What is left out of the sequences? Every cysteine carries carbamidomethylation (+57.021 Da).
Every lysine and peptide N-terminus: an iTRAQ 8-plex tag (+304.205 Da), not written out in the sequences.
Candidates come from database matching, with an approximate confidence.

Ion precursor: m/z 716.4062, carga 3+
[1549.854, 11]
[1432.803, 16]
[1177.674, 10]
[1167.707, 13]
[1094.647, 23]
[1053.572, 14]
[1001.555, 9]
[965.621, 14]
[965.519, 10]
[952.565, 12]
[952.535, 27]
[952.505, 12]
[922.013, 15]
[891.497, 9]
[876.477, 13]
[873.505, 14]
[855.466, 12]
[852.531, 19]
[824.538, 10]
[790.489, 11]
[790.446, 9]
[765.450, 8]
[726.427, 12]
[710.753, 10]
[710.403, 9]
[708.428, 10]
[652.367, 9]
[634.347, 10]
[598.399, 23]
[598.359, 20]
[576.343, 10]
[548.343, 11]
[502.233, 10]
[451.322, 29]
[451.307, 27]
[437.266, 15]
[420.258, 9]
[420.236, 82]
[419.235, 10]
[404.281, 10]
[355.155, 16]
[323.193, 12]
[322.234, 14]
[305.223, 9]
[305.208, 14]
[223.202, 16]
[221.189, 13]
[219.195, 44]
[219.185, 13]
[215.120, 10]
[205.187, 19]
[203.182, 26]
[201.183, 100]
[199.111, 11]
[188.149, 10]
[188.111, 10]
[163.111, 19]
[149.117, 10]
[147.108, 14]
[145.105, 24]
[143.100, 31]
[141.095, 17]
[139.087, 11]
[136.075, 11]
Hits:
- DKIETPEQFK (prob. 99%)
Mods: only the fixed ones
Molecular formula: C76[13C]21H159N22[15N]3O28
Calculated monoisotopic mass: 2146.2402 Da
Precursor error: -20.2 ppm
Share of listed intensity explained: 31%
Cleavages seen: 9 of 9
What each peak is: 420.236 b1, 451.322 y1, 952.535 y5, 1094.647 b4, 598.359 b5(2+), 852.531 b2, 965.621 b3, 1053.572 y6, 305.208 whole tag, 726.427 y3, 855.466 y4, 1549.854 b8, 708.428 y3-H2O, 824.538 a2, 1177.674 b5-H2O, 419.235 y4-H2O(2+), 710.753 prec-NH3(3+), 710.403 prec-H2O(3+)

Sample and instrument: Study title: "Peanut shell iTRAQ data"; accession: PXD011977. Organism of origin: Arachis hypogaea. Recorded for this sample: run type: fraction series; material: shell; extract: high-pH reversed-phase peptide fraction; itraq channels: mixed treatment conditions. The peptides come from proteins digested with trypsin. Instrument used: TripleTOF 5600.